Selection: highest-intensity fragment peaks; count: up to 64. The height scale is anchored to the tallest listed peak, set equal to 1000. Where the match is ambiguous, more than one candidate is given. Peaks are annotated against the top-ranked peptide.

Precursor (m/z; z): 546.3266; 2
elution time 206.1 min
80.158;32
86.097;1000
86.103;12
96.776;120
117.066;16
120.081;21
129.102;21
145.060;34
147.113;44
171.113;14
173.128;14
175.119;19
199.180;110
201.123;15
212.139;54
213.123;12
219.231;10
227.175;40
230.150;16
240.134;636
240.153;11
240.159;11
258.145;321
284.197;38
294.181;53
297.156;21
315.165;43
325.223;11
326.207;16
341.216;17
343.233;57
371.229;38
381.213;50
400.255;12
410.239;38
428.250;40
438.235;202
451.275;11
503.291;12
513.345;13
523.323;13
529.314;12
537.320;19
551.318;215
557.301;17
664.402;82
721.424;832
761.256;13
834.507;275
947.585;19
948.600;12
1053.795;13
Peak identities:
y1	147.113
y2	294.181
y3	381.213
y4	438.235
y5	551.318
y6	664.402
y7	721.424
y8	834.507
y9	947.585
b2	145.060
b3	258.145
b4	371.229
b5	428.250
y1-H2O	129.102
b3-H2O	240.134
b5-H2O	410.239
b6-H2O	523.323
a2	117.066
a3	230.150
a4	343.233
a5	400.255
p-H2O++	537.320
int(LG)	171.113
int(SL-CO)	173.128
int(LL-CO)	199.180
int(SL)	201.123
int(LL)	227.175
int(LLG)	284.197
int(GIIG)	341.216
imm L/I	86.097
imm F	120.081
y9 isotope	948.600
Leading candidate: GSLLGIIGSFK (confidence 99%)
PTMs: none; Molecular formula: C51H86N12O14; Theoretical neutral mass: 1090.6386 Da; Error: +0.0 ppm; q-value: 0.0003; Neutral mass: 1090.639 Da; Order not shown by the fragments: G1-S2

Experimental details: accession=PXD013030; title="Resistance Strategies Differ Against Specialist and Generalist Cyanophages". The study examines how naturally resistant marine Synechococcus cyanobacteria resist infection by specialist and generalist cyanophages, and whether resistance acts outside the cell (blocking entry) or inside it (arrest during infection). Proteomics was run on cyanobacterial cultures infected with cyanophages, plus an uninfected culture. The sample: organism: Synechococcus; treatment: cyanophage infection. The protein sample was treated with trypsin for digestion. Data were collected with HCD fragmentation on Q Exactive.